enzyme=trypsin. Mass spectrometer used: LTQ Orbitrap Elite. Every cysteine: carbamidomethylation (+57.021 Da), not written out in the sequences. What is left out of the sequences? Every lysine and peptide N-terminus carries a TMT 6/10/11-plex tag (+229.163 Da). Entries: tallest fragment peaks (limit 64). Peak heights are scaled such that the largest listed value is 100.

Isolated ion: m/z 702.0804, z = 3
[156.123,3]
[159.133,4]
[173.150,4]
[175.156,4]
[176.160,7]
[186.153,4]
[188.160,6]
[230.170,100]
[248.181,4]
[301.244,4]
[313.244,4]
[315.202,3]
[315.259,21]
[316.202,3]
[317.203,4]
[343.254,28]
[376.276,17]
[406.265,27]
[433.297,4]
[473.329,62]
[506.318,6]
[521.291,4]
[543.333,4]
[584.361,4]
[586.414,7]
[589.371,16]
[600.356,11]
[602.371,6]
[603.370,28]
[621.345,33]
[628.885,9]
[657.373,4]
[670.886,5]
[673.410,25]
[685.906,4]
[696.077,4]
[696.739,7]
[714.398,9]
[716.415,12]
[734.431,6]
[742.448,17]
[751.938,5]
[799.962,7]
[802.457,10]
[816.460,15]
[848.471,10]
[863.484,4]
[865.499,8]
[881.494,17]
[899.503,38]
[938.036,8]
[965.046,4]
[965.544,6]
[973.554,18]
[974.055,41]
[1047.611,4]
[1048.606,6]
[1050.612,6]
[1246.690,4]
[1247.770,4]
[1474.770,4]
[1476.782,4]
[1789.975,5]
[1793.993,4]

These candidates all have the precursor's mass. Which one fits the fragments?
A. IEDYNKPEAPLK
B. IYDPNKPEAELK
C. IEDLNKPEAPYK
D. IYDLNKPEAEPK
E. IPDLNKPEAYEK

D, which is IYDLNKPEAEPK. Matches among the b and y ions: 4 for A, 7 for B, 3 for C, 20 for D and 3 for E.

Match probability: 99%
What each peak is: whole tag = 230.170, y_2 = 473.329, y_6 = 899.503, b_3 = 621.345, b_1 = 343.254, b_6(2+) = 603.370, y_4 = 673.410, a_1 = 315.259, y_11(2+) = 881.494, y_9(2+) = 742.448, y_1 = 376.276, b_10(2+) = 816.460, b_8(2+) = 716.415, b_5 = 848.471, y_5 = 802.457, y_7(2+) = 628.885, y_10(2+) = 799.962, b_2 = 506.318, b_4 = 734.431, y_3 = 602.371, b_9(2+) = 751.938, y_8(2+) = 685.906, prec-H2O(3+) = 696.077, y_3-H2O = 584.361